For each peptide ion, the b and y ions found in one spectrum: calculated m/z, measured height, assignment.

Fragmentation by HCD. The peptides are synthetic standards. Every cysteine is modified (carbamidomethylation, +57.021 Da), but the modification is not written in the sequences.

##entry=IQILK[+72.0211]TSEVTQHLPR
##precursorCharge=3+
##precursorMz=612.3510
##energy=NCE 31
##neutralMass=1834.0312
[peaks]
242.150 | 1000 (b2) / 797.452 | 721 (y13(2+)) / 684.367 | 493 (y11(2+)) / 584.309 | 466 (y10(2+)) / 175.119 | 397 (y1) / 1167.612 | 362 (y10) / 751.421 | 285 (y6) / 740.910 | 258 (y12(2+))
522.315 | 240 (y4) / 650.373 | 237 (y5) / 533.786 | 166 (y9(2+)) / 355.234 | 146 (b3) / 1066.564 | 127 (y9) / 385.245 | 102 (b6(2+)) / 850.489 | 97 (y7) / 979.532 | 90 (y8)
1367.728 | 51 (y11) / 261.661 | 44 (y4(2+)) / 490.270 | 31 (y8(2+)) / 769.482 | 12 (b6) / 1480.812 | 11 (y12) / 1084.625 | 8 (b9)

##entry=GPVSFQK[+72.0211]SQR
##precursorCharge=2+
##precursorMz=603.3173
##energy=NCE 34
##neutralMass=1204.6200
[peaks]
952.485 | 1000 (y7) / 155.081 | 657 (b2) / 175.119 | 396 (y1) / 865.453 | 307 (y6) / 1051.553 | 252 (y8) / 718.384 | 243 (y5) / 590.326 | 164 (y4) / 254.150 | 130 (b3)
390.210 | 128 (y3) / 303.178 | 48 (y2) / 341.182 | 46 (b4) / 488.250 | 22 (b5)

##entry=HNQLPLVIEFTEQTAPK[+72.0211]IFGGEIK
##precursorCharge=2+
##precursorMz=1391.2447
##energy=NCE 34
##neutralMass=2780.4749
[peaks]
493.252 | 1000 (b4) / 1060.604 | 764 (y9) / 252.109 | 761 (b2) / 380.168 | 747 (b3) / 650.351 | 451 (y6) / 503.282 | 281 (y5) / 802.457 | 236 (b7) / 763.435 | 186 (y7)
147.113 | 160 (y1) / 260.197 | 159 (y2) / 1131.641 | 159 (y10) / 446.261 | 137 (y4) / 1044.584 | 98 (b9) / 703.389 | 94 (b6) / 1232.688 | 83 (y11) / 915.541 | 74 (b8)

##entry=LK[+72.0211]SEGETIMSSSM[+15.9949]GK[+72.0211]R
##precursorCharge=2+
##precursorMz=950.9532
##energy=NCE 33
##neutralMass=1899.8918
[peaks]
971.428 | 1000 (y8) / 314.207 | 947 (b2) / 840.388 | 844 (y7) / 1587.699 | 698 (y14) / 175.119 | 668 (y1) / 401.239 | 466 (b3) / 1371.624 | 460 (y12) / 1185.560 | 366 (y10)
1084.513 | 344 (y9) / 753.356 | 204 (y6) / 432.257 | 202 (y3) / 817.394 | 200 (b7) / 666.324 | 191 (y5) / 1500.667 | 149 (y13)